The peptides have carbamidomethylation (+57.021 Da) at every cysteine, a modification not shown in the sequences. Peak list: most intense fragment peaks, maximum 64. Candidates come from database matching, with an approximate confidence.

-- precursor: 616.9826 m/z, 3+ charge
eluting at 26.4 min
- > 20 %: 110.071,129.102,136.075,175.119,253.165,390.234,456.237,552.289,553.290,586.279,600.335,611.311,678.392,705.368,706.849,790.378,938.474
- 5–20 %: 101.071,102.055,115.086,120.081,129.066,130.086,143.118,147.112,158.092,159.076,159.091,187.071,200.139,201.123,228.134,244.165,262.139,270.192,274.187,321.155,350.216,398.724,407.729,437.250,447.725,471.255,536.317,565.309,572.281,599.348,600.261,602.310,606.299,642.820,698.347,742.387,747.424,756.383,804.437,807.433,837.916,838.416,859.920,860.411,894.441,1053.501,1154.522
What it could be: {"IRGPTRDDMEIQVYR": "99%"}
Mods: none
Formula: C78H129N25O25S
Monoisotopic mass: 1847.9312 Da
Explained intensity: 56%
Backbone bonds with an ion: 9 of 14
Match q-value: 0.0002
Precursor neutral mass: 1847.926 Da
Order not fixed by the main ion series: I1-R2, G3-D7
Assignments: {"imm Q": 101.071, "imm E": 102.055, "imm Y": 136.075, "y1-NH3": 158.092, "y1": 175.119, "internal QV-CO": 200.139, "internal QV": 228.134, "b2-NH3": 253.165, "b2": 270.192, "y2-NH3": 321.155, "b7^2+": 398.724, "y3": 437.250, "b8-NH3^2+": 447.725, "b8^2+": 456.237, "y4": 565.309, "b10^2+": 586.279, "precursor-NH3^3+": 611.311, "b11^2+": 642.820, "y5": 678.392, "b12^2+": 706.849, "b13^2+": 756.383, "y13^2+": 790.378, "y6": 807.433, "b14^2+": 837.916, "b14^2+ isotope": 838.416, "y14-NH3^2+": 859.920, "b8-NH3": 894.441, "y7": 938.474, "y8": 1053.501, "b10-NH3": 1154.522}

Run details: The protein sample was treated with trypsin for digestion. The data come from Q Exactive HF-X.